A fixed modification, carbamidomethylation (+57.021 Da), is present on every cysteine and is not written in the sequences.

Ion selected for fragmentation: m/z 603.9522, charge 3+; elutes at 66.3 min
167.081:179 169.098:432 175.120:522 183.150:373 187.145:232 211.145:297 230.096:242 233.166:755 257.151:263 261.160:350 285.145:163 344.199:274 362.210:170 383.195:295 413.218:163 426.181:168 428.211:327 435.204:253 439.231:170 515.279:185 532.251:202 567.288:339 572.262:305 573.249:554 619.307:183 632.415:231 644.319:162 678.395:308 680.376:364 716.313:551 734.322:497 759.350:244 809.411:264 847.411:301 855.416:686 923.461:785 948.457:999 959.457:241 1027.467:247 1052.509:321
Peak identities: y7 855.416 | b5 573.249 | y7^2 428.211 | y4 572.262 | int(PIGD) 383.195 | y3 435.204 | y9 1027.467 | a2 230.096 | y11^2 619.307 | b4 426.181 | int(PPAF) 413.218
ID: CPPAFPIGDPSVHCQK
Confidence in the match: good
Mods: only the fixed ones
Formula: C79H120N22O23S2
Monoisotopic mass: 1808.8338 Da
Backbone bonds with an ion: 6 of 15
Source protein: Dumpy (692894, A0A8R2QU45)
Organism: Bombyx mori
Precursor neutral mass: 1808.835 Da
Residues whose order the peaks leave open: C1-A4, P6-I7, G8-D9, P10-V12, C14-K16

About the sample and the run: The biological source of the sample is Bombyx mori. Recorded for this sample: material: whole animal; time: pupa, day 3 post-pupation; stage: pupa. The protease here was trypsin. Acquisition: HCD on Orbitrap Exploris 480.